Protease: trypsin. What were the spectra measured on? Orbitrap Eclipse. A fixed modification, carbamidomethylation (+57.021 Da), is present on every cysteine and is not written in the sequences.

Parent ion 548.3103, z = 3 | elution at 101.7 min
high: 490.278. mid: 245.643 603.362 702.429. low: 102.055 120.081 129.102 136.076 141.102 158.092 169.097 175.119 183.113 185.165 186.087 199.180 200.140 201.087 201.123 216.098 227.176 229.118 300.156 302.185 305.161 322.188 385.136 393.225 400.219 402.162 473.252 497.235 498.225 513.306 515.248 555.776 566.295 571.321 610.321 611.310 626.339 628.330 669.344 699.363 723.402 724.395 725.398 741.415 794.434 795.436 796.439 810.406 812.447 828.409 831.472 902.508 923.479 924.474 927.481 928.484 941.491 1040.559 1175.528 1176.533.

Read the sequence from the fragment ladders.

The precursor ion at m/z 548.3103 carries charge 3+, so its neutral mass is 1641.909 Da.

Starting from water plus a proton (19.018), the y series reads from the C-terminus:
y1 175.119: +156.101 = R
y2 322.188: +147.069 = F
y3 393.225: +71.037 = A
y4 490.278: +97.053 = P
y5 603.362: +113.084 = L/I
y6 702.429: +99.067 = V
y7 831.472: +129.043 = E
y8 902.508: +71.036 = A
From the last y ion up to MH+: 740.41 = a gap of unknown composition

Series: b; read from: N-terminus; start: a proton (1.007):
b2 227.176: +226.169 = perhaps L/I + L/I
b? 513.306: +286.130 = a gap of unknown composition
b? 628.330: +115.024 = D
b? 741.415: +113.085 = L/I
b? 812.447: +71.032 = A
b? 941.491: +129.044 = E
b? 1040.559: +99.068 = V

So far the sequence reads {226.169}{286.130}DLAEVLPAFR, with masses in place of the unread parts. Any L could be I.

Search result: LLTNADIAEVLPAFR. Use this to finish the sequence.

LL weighs 226.168, for the gap of 226.169.
TNA weighs 286.128, for the gap of 286.130.
The peptide's calculated mass is 1641.909 Da.

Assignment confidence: near certain
Labelled peaks:
m/z 175.119: y1
m/z 322.188: y2
m/z 393.225: y3
m/z 490.278: y4
m/z 245.643: y4^2
m/z 603.362: y5
m/z 302.185: y5^2
m/z 702.429: y6
m/z 831.472: y7
m/z 902.508: y8
m/z 227.176: b2
m/z 513.306: b5
m/z 628.330: b6
m/z 741.415: b7
m/z 812.447: b8
m/z 941.491: b9
m/z 1040.559: b10
m/z 158.092: y1-17
m/z 305.161: y2-17
m/z 473.252: y4-17
m/z 610.321: b6-18
m/z 611.310: b6-17
m/z 723.402: b7-18
m/z 724.395: b7-17
m/z 794.434: b8-18
m/z 923.479: b9-18
m/z 924.474: b9-17
m/z 199.180: a2
m/z 141.102: PA-28 internal
m/z 169.097: PA internal
m/z 186.087: NA internal
m/z 201.087: AE internal
m/z 201.123: DI-28 internal
m/z 216.098: TN internal
m/z 229.118: DI internal
m/z 300.156: ADI internal
m/z 400.219: LTNA internal
m/z 402.162: TNAD internal
m/z 102.055: immonium E
m/z 120.081: immonium F